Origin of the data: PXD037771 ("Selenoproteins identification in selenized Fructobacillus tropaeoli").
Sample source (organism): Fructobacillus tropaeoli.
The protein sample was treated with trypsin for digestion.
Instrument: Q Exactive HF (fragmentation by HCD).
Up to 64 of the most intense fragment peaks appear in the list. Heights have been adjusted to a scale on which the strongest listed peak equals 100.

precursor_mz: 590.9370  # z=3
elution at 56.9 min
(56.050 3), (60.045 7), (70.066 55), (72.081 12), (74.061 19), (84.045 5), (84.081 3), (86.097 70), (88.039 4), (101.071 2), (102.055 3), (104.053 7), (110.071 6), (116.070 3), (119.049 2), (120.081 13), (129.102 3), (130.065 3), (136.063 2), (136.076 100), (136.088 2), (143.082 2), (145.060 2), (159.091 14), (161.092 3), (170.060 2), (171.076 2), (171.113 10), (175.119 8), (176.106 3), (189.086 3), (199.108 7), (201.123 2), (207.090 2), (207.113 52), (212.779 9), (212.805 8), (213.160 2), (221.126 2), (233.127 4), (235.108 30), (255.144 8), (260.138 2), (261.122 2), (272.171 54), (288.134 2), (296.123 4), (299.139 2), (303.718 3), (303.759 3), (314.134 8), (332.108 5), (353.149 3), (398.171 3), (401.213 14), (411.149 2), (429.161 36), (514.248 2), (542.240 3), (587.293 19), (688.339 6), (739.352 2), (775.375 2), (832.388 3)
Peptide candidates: {"AYYPTDDLGSTWEPR": "99%"}
PTMs: none; Chemical formula: C80H111N19O27; Share of listed intensity explained: 83%; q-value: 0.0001; Taxon: Fructobacillus tropaeoli; Measured neutral mass: 1769.789 Da
Matched peaks:
(56.050 3) = ?, (60.045 7) = Imm-S, (70.066 55) = Imm-P, (72.081 12) = ?, (74.061 19) = Imm-T, (84.045 5) = Imm-E-H2O, (84.081 3) = ?, (86.097 70) = Imm-L/I, (88.039 4) = Imm-D, (101.071 2) = ?, (102.055 3) = Imm-E, (104.053 7) = ?, (110.071 6) = ?, (116.070 3) = ?, (119.049 2) = ?, (120.081 13) = ?, (129.102 3) = ?, (130.065 3) = ?, (136.063 2) = ?, (136.076 100) = Imm-Y, (136.088 2) = ?, (143.082 2) = ?, (145.060 2) = internal GS, (159.091 14) = Imm-W, (161.092 3) = internal ST-CO, (170.060 2) = ?, (171.076 2) = internal ST-H2O, (171.113 10) = internal LG, (175.119 8) = y1, (176.106 3) = ?, (189.086 3) = internal ST, (199.108 7) = internal PT, (201.123 2) = ?, (207.090 2) = ?, (207.113 52) = a2, (212.779 9) = ?, (212.805 8) = ?, (213.160 2) = ?, (221.126 2) = ?, (233.127 4) = internal YP-CO, (235.108 30) = b2, (255.144 8) = y2-NH3, (260.138 2) = internal TW-CO, (261.122 2) = internal YP, (272.171 54) = y2, (288.134 2) = internal TW, (296.123 4) = internal PTD-H2O, (299.139 2) = ?, (303.718 3) = ?, (303.759 3) = ?, (314.134 8) = internal PTD, (332.108 5) = internal TDD, (353.149 3) = ?, (398.171 3) = b3, (401.213 14) = y3, (411.149 2) = ?, (429.161 36) = internal PTDD, (514.248 2) = ?, (542.240 3) = ?, (587.293 19) = y4, (688.339 6) = y5, (739.352 2) = ?, (775.375 2) = y6, (832.388 3) = y7